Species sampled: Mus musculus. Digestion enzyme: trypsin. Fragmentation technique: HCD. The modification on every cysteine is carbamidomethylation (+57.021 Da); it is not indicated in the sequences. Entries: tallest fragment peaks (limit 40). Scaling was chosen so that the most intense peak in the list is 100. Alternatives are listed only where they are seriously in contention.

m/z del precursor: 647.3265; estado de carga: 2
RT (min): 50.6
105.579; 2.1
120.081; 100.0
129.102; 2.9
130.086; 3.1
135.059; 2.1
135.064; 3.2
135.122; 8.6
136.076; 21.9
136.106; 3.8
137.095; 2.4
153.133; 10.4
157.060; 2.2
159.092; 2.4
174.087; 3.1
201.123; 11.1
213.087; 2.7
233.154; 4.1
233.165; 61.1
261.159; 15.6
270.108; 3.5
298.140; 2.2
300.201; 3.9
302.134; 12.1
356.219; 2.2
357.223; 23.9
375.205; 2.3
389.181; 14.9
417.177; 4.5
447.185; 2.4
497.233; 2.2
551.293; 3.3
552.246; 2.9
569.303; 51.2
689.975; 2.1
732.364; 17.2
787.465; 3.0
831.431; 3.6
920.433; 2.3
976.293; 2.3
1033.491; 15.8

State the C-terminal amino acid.
Lysine, i.e. K.

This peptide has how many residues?
Its length is 11 residues.

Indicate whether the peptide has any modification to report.
Modified: yes (a heavy SILAC label on K11).

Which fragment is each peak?
y1 +K[Label:13C(6)] 153.13, y2 +F 300.20, y3 +G 357.22, y5 +PD 569.30, y6 +Y 732.36, y7 +V 831.43, y9 +SD 1033.49, b2 +FL 261.16, y1-H2O 135.12, y1-NH3 136.11, y5-H2O 551.29, a2 233.17, int LS 201.12, int PD 213.09, int PDG 270.11, int SDV 302.13, int PDGF 417.18, F immonium 120.08, Y immonium 136.08

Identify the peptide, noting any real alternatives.
FLSDVYPDGFK[Label:13C(6)]
Match probability: 99%

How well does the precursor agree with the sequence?
Error 0.0 ppm vs. calculated m/z 647.3265.